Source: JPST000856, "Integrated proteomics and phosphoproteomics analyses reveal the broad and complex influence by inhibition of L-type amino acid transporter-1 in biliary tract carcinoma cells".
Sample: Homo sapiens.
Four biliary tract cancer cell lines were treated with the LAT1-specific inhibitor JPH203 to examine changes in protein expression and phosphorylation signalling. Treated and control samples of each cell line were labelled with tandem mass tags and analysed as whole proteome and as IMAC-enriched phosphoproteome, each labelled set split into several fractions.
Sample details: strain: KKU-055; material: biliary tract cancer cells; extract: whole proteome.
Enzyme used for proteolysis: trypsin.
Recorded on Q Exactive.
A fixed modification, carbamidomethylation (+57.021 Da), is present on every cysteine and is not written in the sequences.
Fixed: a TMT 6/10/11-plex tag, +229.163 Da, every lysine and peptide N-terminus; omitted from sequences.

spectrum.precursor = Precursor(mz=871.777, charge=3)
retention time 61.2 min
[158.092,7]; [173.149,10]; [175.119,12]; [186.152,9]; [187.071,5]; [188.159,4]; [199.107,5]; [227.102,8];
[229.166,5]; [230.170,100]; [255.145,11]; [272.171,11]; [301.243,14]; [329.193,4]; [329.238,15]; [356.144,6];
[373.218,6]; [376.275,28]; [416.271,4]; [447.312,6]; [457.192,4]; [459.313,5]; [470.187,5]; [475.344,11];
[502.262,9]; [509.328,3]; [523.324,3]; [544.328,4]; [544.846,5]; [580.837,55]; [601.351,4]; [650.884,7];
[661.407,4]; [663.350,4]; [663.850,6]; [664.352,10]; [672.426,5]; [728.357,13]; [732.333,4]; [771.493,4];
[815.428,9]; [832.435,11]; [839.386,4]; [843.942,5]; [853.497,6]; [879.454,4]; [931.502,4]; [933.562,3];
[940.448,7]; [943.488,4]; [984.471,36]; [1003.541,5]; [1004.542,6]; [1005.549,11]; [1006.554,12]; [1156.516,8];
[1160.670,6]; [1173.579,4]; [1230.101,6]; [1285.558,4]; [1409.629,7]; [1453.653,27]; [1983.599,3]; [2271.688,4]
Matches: {"VSQGSKDPAEGDGAQPEETPR": "99%"}
Modified residues: only the fixed ones; Monoisotopic mass: 2612.3084 Da; Backbone bonds with an ion: 16 of 20; Species: Homo sapiens; Order not fixed by the main ion series: S5-K6, P8-A9, G11-D12, P16-E17
Fragment annotation:
  158.092 y1-NH3
  175.119 y1
  187.071 internal EG
  199.107 internal TP
  227.102 internal PE
  230.170 cleaved tag
  255.145 y2-NH3
  272.171 y2
  301.243 a1
  329.238 b1
  356.144 internal PEE
  373.218 y3
  416.271 b2
  457.192 internal PEET
  470.187 internal PAEGD
  502.262 y4
  523.324 b6++
  544.328 b3
  580.837 b7++
  601.351 b4
  728.357 y6
  815.428 b12++
  839.386 y7-NH3
  843.942 b13++
  879.454 b14++
  943.488 b15++
  984.471 y9
  1156.516 y11
  1160.670 b7
  1285.558 y12
  1453.653 y14